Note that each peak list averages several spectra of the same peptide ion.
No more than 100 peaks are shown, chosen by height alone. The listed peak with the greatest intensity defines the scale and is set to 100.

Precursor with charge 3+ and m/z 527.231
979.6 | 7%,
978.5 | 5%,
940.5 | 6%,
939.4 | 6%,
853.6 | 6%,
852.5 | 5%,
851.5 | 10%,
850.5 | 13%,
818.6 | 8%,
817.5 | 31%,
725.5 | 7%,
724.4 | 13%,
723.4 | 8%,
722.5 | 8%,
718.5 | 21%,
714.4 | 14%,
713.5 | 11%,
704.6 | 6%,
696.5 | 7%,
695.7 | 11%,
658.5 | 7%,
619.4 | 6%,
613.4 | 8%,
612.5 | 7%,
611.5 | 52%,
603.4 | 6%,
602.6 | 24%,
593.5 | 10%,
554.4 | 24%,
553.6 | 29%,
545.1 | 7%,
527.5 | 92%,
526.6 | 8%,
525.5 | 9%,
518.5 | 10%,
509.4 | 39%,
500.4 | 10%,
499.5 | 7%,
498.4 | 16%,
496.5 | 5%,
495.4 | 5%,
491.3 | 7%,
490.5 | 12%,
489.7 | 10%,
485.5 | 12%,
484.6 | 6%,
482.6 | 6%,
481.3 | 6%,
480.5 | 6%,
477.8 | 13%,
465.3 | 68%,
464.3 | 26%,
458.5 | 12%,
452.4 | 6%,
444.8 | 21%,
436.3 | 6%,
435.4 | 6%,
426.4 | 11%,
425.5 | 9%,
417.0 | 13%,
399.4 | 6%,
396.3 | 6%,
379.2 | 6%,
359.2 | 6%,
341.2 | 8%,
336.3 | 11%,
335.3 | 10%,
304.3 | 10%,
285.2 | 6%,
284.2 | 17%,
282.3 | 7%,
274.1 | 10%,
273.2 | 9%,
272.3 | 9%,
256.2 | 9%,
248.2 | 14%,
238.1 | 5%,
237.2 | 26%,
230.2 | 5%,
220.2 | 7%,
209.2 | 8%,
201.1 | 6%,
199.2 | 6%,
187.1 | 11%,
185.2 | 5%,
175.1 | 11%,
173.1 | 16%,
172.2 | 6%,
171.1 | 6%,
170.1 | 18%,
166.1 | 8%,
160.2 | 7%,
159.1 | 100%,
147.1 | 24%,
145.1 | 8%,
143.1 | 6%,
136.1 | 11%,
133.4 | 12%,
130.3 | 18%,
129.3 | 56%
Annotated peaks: imm(Y) at 136.1, a2+ at 145.1, y1+ at 147.1, imm(W) at 159.1, b2+ at 173.1, y2-H2O+ at 230.2, y2+ at 248.2, y3+ at 335.3, b3-H2O+ at 341.2, b3+ at 359.2, y9++ at 489.7, y4+ at 498.4, y12++ at 611.5, y13++ at 704.6, y6+ at 713.5, y7+ at 850.5, y9+ at 978.5
Peptide call: GDWN[Deamidated]GAGAHTNYSTK
Reliability: fairly high, 85%
Runners-up: GDWNGAGAHTN[Deamidated]YSTK - very low, 10%
Mods: deamidation on N4; Calculated monoisotopic mass: 1578.6699 Da; Share of listed intensity explained: 23%; Bonds covered: 9 of 14; Order taken from the database: G1-D2, N4-A6, G7-A8, T10-N11

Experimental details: The sample was sourced from Zea mays. Ion dissociation was performed by HCD. Expect fragment mass errors of up to 0.5 m/z.